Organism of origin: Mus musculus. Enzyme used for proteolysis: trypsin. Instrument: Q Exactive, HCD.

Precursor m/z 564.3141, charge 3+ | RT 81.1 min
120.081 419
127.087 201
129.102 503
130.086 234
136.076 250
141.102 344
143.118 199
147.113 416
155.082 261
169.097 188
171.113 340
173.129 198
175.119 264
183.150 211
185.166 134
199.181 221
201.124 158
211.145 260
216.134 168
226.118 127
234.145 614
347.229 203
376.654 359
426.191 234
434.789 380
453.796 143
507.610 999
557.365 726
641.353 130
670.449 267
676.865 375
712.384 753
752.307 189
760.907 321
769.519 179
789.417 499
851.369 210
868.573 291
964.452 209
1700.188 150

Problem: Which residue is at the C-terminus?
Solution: Lysine (K)

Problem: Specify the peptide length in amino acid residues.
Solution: 16 residues.

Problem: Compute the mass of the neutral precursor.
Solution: 1689.920 Da; that is (m/z − 1.00728) times 3.

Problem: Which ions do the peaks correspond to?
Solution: {"127.087": "int. GP-CO", "129.102": "y1-H2O", "130.086": "y1-NH3", "141.102": "int. PA-CO", "143.118": "a2", "147.113": "y1", "155.082": "int. GP", "169.097": "int. PA", "171.113": "b2", "173.129": "int. LS-CO", "183.150": "int. IP-CO", "201.124": "int. LS", "211.145": "int. IP", "216.134": "y2-H2O", "226.118": "int. GPA", "234.145": "y2", "347.229": "y3", "453.796": "y8 2+", "507.610": "y14 3+", "557.365": "y5", "641.353": "y11 2+", "670.449": "y6", "676.865": "y12 2+", "712.384": "y13 2+", "760.907": "y14 2+", "769.519": "y7", "789.417": "y15 2+"}

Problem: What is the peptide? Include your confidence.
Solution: LGPAAEMDHVIPLLSK (99%)